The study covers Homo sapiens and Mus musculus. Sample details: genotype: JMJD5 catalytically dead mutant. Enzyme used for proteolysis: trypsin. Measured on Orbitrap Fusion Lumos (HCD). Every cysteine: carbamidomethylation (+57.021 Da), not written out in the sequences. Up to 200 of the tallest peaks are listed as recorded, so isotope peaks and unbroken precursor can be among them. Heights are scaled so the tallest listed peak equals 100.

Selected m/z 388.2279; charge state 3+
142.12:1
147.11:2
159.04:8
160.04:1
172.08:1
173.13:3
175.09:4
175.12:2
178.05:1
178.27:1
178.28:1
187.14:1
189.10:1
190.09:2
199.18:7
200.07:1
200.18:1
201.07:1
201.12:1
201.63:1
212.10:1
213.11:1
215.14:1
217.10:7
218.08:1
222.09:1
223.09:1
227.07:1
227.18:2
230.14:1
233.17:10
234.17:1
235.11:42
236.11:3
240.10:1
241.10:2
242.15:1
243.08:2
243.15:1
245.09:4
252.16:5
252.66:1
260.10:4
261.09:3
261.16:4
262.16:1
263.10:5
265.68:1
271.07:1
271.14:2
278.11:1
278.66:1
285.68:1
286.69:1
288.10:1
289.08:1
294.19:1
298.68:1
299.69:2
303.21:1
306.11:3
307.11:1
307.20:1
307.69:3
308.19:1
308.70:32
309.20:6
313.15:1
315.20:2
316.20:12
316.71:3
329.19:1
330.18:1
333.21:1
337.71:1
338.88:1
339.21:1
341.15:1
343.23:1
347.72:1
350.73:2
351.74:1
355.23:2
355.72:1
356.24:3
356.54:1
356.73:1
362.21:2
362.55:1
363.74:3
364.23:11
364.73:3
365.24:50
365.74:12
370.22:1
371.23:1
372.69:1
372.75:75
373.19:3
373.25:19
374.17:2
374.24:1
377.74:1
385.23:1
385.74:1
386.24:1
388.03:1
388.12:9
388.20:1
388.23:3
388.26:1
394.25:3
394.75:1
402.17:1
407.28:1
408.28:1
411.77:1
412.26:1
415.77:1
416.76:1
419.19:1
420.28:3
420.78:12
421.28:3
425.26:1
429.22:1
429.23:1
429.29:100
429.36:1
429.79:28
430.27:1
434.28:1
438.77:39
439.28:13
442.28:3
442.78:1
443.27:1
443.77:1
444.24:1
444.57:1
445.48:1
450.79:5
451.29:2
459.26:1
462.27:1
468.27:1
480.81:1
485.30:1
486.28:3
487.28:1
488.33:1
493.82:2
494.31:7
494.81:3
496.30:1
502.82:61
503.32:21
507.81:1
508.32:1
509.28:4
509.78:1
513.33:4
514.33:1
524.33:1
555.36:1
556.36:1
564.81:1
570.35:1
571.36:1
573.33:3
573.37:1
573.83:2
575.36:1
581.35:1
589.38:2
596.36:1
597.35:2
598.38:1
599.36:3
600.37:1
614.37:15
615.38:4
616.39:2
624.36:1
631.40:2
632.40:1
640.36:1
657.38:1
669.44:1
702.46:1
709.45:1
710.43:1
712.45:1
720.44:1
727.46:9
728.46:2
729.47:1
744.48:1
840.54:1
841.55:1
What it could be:
1. (+43.01)-DFLLTARRK | good, 90%
Modifications: carbamylation on the N-terminus; Elemental formula: C51H87N17O14; Error: +0.0 ppm; Residues the ladder does not order: A6-R7
Peak annotations:
147.11 → y1
159.04 → b1
160.04 → b1 iso1
187.14 → LT-28 internal
199.18 → LL-28 internal
200.18 → LL-28 internal iso1
215.14 → LT internal
227.18 → LL internal
233.17 → FL-28 internal
234.17 → FL-28 internal iso1
261.16 → FL internal
262.16 → FL internal iso1
265.68 → y4^2
278.11 → a2
288.10 → b2-18
303.21 → y2
306.11 → b2
307.11 → b2 iso1
307.20 → y5-18^2
307.69 → y5-17^2
308.19 → y5-17^2 iso1
316.20 → y5^2
316.71 → y5^2 iso1
329.19 → TAR internal
363.74 → y6-18^2
364.23 → y6-17^2
364.73 → y6-17^2 iso1
372.75 → y6^2
373.25 → y6^2 iso1
374.24 → FLL internal
419.19 → b3
420.28 → y7-18^2
420.78 → y7-17^2
421.28 → y7-17^2 iso1
429.29 → y7^2
429.79 → y7^2 iso1
442.28 → LTAR internal
485.30 → TARR internal
493.82 → y8-18^2
494.31 → y8-17^2
494.81 → y8-17^2 iso1
502.82 → y8^2
503.32 → y8^2 iso1
513.33 → y4-17
514.33 → y4-17 iso1
614.37 → y5-17
615.38 → y5-17 iso1
631.40 → y5
632.40 → y5 iso1
727.46 → y6-17
728.46 → y6-17 iso1
744.48 → y6
840.54 → y7-17
841.55 → y7-17 iso1